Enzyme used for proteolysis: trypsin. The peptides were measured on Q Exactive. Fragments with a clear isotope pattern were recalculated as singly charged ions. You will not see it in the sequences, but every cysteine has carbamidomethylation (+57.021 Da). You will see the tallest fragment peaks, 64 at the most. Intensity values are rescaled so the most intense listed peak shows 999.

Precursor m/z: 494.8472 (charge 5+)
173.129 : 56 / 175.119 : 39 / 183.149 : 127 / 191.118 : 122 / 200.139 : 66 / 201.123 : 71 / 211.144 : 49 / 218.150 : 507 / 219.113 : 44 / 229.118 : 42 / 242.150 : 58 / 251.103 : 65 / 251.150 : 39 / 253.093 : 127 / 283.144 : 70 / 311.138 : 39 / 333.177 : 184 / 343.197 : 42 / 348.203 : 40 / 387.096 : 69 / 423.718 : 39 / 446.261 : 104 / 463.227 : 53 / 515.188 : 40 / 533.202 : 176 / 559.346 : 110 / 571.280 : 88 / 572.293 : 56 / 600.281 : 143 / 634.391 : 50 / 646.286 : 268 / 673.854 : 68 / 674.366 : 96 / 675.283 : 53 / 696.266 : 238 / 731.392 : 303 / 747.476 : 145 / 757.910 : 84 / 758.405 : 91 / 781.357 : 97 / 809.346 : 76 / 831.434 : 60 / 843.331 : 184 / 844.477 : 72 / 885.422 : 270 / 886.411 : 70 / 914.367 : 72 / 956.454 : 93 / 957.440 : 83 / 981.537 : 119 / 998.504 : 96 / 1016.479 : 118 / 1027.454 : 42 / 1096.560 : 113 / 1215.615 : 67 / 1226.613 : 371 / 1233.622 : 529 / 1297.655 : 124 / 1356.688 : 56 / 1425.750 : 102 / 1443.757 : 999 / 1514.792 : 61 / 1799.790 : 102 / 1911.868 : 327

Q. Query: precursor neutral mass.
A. The calculation (m/z − 1.00728) × 5 returns 2469.200 Da.

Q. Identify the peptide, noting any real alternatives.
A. IKECDYFAPIHDHLGDLLDAK (near certain)

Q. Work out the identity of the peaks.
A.
183.149	internal PI-CO
191.118	internal FA-CO
200.139	y2-H2O+
201.123	y2-NH3+
211.144	internal PI
218.150	y2+
219.113	internal FA
229.118	internal DL
251.150	internal IH
253.093	internal HD
283.144	internal YF-CO
311.138	internal YF
333.177	y3+
348.203	internal PIH
446.261	y4+
463.227	internal PIHD
533.202	internal KECD
559.346	y5+
646.286	b5+
673.854	y12++
674.366	y6+
731.392	y7+
757.910	y14++
758.405	y14++ iso1
781.357	a6+
809.346	b6+
831.434	y15++
844.477	y8+
981.537	y9+
1027.454	b8+
1096.560	y10+
1215.615	y11-H2O+
1233.622	y11+
1425.750	y13-H2O+
1443.757	y13+
1514.792	y14+
1911.868	b16+